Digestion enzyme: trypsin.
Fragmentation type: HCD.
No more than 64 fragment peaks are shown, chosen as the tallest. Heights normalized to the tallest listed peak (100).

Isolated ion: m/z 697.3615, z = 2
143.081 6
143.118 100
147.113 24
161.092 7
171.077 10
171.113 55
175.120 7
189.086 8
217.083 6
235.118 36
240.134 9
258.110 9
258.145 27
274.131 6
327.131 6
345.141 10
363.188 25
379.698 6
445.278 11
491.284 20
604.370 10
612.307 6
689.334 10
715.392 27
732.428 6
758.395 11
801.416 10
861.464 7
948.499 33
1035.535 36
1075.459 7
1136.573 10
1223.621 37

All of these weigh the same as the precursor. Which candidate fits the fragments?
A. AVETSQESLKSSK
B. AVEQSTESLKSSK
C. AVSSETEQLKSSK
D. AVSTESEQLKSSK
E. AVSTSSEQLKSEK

E, peptide AVSTSSEQLKSEK. The b and y ion matches total 4 for A, 4 for B, 6 for C, 7 for D and 13 for E.

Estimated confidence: very high, 99%
Identified fragments: 147.113 y1; 363.188 y3; 491.284 y4; 604.370 y5; 732.428 y6; 861.464 y7; 948.499 y8; 1035.535 y9; 1136.573 y10; 1223.621 y11; 612.307 y11^2; 171.113 b2; 258.145 b3; 715.392 y6-NH3; 240.134 b3-H2O; 143.118 a2; 161.092 ST-CO internal; 171.077 ST-H2O internal; 189.086 ST internal; 217.083 SE internal; 258.110 EQ internal; 327.131 SEQ-H2O internal; 345.141 SEQ internal